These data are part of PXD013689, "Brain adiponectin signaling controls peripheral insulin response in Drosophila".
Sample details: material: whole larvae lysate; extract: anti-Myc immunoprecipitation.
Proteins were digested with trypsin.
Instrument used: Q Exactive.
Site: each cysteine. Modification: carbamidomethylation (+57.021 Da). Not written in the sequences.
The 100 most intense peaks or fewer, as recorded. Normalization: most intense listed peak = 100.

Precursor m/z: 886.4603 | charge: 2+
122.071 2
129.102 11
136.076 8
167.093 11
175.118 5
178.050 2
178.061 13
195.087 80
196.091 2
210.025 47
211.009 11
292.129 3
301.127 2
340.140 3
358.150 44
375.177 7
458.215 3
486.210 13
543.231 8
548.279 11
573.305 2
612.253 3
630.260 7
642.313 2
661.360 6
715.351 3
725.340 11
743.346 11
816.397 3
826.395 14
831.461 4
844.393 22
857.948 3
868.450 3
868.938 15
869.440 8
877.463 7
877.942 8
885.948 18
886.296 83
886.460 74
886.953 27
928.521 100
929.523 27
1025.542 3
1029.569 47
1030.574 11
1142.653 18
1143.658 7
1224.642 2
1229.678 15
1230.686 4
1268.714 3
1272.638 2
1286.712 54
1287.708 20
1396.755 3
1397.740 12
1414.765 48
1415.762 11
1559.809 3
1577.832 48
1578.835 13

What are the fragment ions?
928.521	y9+
195.087	b2+
886.460	prec++
1286.712	y13+
1414.765	y14+
1577.832	y15+
1029.569	y10+
358.150	b3+
929.523	y9+ M+1
844.393	b8+
1287.708	y13+ M+1
1142.653	y11+
1229.678	y12+
486.210	b4+
1578.835	y15+ M+1
1397.740	y14-NH3+
548.279	y5+
743.346	b7+
167.093	a2+
1415.762	y14+ M+1
725.340	b7-H2O+
1030.574	y10+ M+1
877.942	prec-NH3++
543.231	b5+
136.076	immonium Y
630.260	b6+
1143.658	y11+ M+1
661.360	y6+
175.118	y1+
1230.686	y12+ M+1
831.461	y8+
816.397	a8+
715.351	a7+
857.948	y16++
612.253	b6-H2O+
340.140	b3-H2O+
1559.809	y15-H2O+
1396.755	y14-H2O+
458.215	a4+
292.129	internal YQ
1224.642	b12+
196.091	b2+ M+1
301.127	internal HY

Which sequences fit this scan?
GHYQGSLTPGLISASQR (confident, 99%)

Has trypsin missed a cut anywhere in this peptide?
No missed sites.

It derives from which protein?
IP19903p (CG3884-RB, C6SV36), residues 259 to 275; it is shared, with other genes numbering 1.

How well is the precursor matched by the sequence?
Using the theoretical m/z of 886.4579, one obtains an error of +2.7 ppm.

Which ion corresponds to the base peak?
For m/z 928.521, the assignment is y9+: the last 9 residues (PGLISASQR), charge 1+.